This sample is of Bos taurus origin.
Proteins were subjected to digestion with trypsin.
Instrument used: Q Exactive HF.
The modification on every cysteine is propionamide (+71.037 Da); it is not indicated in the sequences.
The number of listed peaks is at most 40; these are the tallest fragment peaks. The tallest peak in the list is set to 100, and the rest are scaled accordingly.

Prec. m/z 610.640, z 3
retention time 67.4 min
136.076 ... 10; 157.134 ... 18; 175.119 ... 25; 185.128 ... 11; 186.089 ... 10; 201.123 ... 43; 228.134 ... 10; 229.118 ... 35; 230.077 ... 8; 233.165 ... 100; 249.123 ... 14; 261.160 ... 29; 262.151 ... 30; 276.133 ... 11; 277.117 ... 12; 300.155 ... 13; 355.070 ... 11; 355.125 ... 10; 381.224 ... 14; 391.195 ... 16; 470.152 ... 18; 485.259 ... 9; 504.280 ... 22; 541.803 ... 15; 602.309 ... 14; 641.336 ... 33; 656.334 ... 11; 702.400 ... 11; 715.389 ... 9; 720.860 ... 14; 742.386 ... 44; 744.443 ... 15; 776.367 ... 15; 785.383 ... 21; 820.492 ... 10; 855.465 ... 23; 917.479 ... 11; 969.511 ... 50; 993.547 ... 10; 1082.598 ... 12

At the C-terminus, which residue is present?
R, arginine.

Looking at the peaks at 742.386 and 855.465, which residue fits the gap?
Delta = 113.079; match: leucine or isoleucine (L/I) (residue mass 113.084).

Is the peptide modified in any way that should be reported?
None.

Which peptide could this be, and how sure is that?
LFEENDINLTHIESR
Estimated confidence: confident
Lower-ranked matches: none found

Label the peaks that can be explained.
175.119 [y_1]; 262.151 [y_2]; 391.195 [y_3]; 504.280 [y_4]; 641.336 [y_5]; 742.386 [y_6]; 855.465 [y_7]; 969.511 [y_8]; 485.259 [y_8(2+)]; 1082.598 [y_9]; 541.803 [y_9(2+)]; 656.334 [y_11(2+)]; 720.860 [y_12(2+)]; 785.383 [y_13(2+)]; 261.160 [b_2]; 776.367 [b_13-NH3(2+)]; 233.165 [a_2]; 201.123 [internal DI-CO]; 228.134 [internal IN]; 229.118 [internal DI]; 230.077 [internal ND]; 249.123 [internal FE-CO]; 277.117 [internal FE]

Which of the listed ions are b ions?
b2.

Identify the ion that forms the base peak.
The ion at m/z 233.165 is a_2, corresponding to the first 2 residues (LF), charge 1+, minus CO.

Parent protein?
Phenylalanine-4-hydroxylase (PAH, Q2KIH7), residues 53 to 67.

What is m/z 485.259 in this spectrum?
The ion y_8(2+) accounts for m/z 485.259: the last 8 residues (NLTHIESR), charge 2+.